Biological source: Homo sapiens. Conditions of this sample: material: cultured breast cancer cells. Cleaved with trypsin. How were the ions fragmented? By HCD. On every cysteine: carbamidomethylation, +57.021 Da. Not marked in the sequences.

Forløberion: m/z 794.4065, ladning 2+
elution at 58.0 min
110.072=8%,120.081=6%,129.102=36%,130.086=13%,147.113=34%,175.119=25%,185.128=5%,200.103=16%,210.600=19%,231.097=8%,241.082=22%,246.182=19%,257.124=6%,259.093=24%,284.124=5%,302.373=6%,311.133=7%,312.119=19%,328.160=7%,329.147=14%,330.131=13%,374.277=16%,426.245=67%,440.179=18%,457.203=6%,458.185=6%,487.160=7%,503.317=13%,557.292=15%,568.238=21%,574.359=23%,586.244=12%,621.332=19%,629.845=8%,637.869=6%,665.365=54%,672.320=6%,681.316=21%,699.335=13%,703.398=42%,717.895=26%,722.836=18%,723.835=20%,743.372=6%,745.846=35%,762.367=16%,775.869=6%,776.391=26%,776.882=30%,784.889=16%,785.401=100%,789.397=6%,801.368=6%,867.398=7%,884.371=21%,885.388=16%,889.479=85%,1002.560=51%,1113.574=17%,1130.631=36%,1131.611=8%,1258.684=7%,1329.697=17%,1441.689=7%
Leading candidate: EEAQQLWEAEKVK
ID confidence: 99%
Alternative assignments: none found
Mods: none; Calculated mass: 1586.7940 Da; Error: +2.8 ppm; Intensity explained: 66%; Cleavages seen: 11 of 12; From protein: Protein-tyrosine kinase 2-beta (PTK2B, Q14289); Position in protein: 791-803
Peaks accounted for: 129.10 y1-18, 130.09 y1-17, 147.11 y1, 200.10 internal AQ, 231.10 a2, 241.08 b2-18, 246.18 y2, 257.12 internal QQ, 259.09 b2, 311.13 internal EAQ-18, 312.12 b3-18, 328.16 internal AQQ, 329.15 internal EAQ, 330.13 b3, 374.28 y3, 440.18 b4-18, 457.20 internal EAQQ, 458.19 b4, 503.32 y4, 557.29 y9-17(2+), 568.24 b5-18, 574.36 y5, 586.24 b5, 621.33 y10-17(2+), 629.85 y10(2+), 665.37 y11(2+), 681.32 b6-18, 699.34 b6, 703.40 y6, 785.40 parent-18(2+), 867.40 b7-18, 889.48 y7, 1002.56 y8, 1130.63 y9, 1258.68 y10, 1329.70 y11, 1441.69 b12